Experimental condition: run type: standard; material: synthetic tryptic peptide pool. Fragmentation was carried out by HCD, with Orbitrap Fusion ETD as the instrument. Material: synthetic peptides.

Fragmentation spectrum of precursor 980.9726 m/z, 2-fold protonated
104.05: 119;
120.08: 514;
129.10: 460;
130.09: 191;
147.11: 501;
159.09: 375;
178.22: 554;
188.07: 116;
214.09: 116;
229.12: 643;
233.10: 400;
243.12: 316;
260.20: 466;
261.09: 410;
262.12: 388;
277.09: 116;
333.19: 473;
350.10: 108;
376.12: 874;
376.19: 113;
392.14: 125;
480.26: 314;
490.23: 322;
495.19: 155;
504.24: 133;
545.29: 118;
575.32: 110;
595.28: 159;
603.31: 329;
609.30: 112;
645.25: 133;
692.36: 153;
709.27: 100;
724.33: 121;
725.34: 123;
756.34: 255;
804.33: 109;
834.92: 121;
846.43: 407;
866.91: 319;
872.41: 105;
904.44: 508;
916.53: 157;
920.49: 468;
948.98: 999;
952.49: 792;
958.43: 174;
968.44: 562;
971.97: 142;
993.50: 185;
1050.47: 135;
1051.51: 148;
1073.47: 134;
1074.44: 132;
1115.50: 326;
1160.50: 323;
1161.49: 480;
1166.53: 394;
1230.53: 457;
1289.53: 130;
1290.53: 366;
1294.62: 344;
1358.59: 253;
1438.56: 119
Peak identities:
- 147.11: y(1) +K
- 260.20: y(2) +L
- 609.30: y(5) +SM(+15.99)D
- 756.34: y(6) +F
- 968.44: y(8) +PD
- 1115.50: y(9) +F
- 1230.53: y(10) +D
- 1358.59: y(11) +K
- 866.91: y(14)++ +FNL
- 229.12: b(2) +VE
- 376.19: b(3) +F
- 490.23: b(4) +N
- 603.31: b(5) +L
- 846.43: b(7) +KD
- 993.50: b(8) +F
- 129.10: y(1)-H2O
- 130.09: y(1)-NH3
- 504.24: y(4)-H2O
- 545.29: y(5)-CH4SO
- 692.36: y(6)-CH4SO
- 904.44: y(8)-CH4SO
- 1051.51: y(9)-CH4SO
- 1166.53: y(10)-CH4SO
- 1294.62: y(11)-CH4SO
- 834.92: y(14)-CH4SO++
- 575.32: a(5)
- 948.98: precursor-CH4SO++
- 971.97: precursor-H2O++
- 350.10: internal-SM(+15.99)D
- 104.05: imm M
- 120.08: imm F
Leading candidate: VEFNLKDFPDFSM(+15.99)DLK
Estimated confidence: 99%
PTMs: oxidation on M13 | Calculated monoisotopic mass: 1959.9288 Da | Precursor mass error: +0.9 ppm | Explained intensity: 52% | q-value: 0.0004 | Measured neutral mass: 1959.931 Da | Residues the ladder does not order: V1-E2, P9-D10, S12-D14